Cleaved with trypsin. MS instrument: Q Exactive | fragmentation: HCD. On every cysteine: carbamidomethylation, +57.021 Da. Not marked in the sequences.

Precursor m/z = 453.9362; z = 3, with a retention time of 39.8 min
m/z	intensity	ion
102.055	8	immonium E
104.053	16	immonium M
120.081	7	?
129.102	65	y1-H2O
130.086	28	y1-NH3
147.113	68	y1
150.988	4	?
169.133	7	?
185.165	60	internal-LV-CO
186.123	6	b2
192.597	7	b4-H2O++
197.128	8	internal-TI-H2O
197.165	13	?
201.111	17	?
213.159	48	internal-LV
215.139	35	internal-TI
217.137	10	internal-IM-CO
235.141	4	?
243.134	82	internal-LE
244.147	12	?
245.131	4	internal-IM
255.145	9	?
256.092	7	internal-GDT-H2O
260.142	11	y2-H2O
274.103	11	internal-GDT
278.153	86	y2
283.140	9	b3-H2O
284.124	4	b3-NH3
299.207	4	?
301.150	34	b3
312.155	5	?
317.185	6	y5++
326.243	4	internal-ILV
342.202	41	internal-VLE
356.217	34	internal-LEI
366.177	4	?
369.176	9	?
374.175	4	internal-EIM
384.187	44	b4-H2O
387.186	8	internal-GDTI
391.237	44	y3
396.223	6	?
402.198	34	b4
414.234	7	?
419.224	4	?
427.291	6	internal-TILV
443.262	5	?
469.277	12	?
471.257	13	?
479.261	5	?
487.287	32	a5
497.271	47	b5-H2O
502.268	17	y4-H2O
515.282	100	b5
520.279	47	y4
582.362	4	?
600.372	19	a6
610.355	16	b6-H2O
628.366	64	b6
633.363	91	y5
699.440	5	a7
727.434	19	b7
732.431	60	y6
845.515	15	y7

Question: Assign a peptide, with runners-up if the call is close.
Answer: KGDTILVLEIMK [confident, 99%]

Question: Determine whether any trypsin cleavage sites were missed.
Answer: 1 (after K1).

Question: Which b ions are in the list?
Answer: b2, b3, b4, b5, b6 and b7.

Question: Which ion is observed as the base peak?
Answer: The peak at m/z 515.282 is assigned to b5, which represents the first 5 residues (KGDTI), charge 1+.

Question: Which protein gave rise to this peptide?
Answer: Biotin-requiring enzyme (RIL182_02106, C7GDI7), residues 77 to 88.